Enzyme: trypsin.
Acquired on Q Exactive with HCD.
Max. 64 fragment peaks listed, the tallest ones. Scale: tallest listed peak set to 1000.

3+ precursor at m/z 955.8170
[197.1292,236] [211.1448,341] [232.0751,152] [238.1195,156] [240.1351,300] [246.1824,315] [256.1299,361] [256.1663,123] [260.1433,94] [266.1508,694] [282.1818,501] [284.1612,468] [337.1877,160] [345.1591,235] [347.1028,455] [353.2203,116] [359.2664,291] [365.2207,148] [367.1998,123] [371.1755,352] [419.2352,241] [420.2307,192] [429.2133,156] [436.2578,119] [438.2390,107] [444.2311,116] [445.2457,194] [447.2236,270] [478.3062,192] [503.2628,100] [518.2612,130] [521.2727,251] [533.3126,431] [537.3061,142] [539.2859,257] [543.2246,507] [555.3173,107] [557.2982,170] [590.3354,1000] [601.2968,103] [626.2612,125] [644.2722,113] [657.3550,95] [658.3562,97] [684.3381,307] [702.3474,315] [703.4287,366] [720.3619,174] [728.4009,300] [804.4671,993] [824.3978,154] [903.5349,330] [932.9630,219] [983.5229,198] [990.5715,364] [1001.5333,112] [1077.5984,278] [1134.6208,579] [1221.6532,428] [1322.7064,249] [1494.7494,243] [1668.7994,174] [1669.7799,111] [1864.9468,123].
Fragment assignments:
| m/z | ion |
|---|---|
| 246.1824 | y2 +VK |
| 359.2664 | y3 +L |
| 533.3126 | y4 +C[+71.0371] |
| 590.3354 | y5 +G |
| 804.4671 | y7 +TL |
| 903.5349 | y8 +V |
| 990.5715 | y9 +S |
| 1077.5984 | y10 +S |
| 1134.6208 | y11 +G |
| 1668.7994 | y16 |
| 932.9630 | y18(2+) +PV |
| 557.2982 | b6 |
| 720.3619 | b7 +Y |
| 1001.5333 | b10 +PLA |
| 256.1299 | b3-18 |
| 539.2859 | b6-18 |
| 702.3474 | b7-18 |
| 983.5229 | b10-18 |
| 197.1292 | int(PV) |
| 211.1448 | int(PL) |
| 232.0751 | int(GC[+71.0371]) |
| 266.1508 | int(PSV-18) |
| 282.1818 | int(PLA) |
| 284.1612 | int(PSV) |
| 345.1591 | int(LGC[+71.0371]) |
| 444.2311 | int(GC[+71.0371]LV) |
| 445.2457 | int(YPLA) |
| 447.2236 | int(PSVY) |
| 478.3062 | int(PLAPV) |
Rank 1: TTAPSVYPLAPVC[+57.0215]GDTTGSSVTLGC[+71.0371]LVK [90%]
Calculated monoisotopic mass: 2864.4300 Da | Precursor error: -0.3 ppm | Order not shown by the fragments: T1-V6, P8-A10, P11-V12, C13-T17, T22-L23, V27-K28